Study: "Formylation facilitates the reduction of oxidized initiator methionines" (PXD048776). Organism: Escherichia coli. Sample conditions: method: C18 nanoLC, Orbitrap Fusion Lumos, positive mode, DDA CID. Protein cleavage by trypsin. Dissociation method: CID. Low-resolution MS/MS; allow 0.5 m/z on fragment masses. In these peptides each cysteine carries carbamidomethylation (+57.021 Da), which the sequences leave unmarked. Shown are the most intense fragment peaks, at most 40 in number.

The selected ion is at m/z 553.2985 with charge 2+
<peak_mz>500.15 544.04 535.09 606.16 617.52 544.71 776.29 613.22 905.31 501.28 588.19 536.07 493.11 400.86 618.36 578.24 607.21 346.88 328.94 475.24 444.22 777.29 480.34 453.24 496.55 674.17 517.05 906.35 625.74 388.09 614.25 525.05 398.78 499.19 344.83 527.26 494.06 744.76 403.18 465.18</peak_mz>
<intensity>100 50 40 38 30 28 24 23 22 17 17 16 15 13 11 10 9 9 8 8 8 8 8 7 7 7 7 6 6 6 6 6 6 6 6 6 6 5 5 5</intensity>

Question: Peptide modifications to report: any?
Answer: None.

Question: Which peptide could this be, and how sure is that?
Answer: {"LSEYLPEVR": "high"}

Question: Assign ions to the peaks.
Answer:
ion	m/z
y3 +EVR	403.18
y4 +P	500.15
y5 +L	613.22
y6 +Y	776.29
y7 +E	905.31
y7^2+	453.24
y8^2+ +S	496.55
b4	493.11
b5 +L	606.16
y7-H2O^2+	444.22
b5-H2O	588.19
a4	465.18
a5	578.24
p-H2O^2+	544.04
b4 13C	494.06
y4 13C	501.28
b5 13C	607.21
y5 13C	614.25
y6 13C	777.29
y7 13C	906.35

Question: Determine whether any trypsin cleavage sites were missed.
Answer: No missed cleavages.

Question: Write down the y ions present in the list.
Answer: y3, y4, y5, y6, y7 and y8.

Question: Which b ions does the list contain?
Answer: b4 and b5.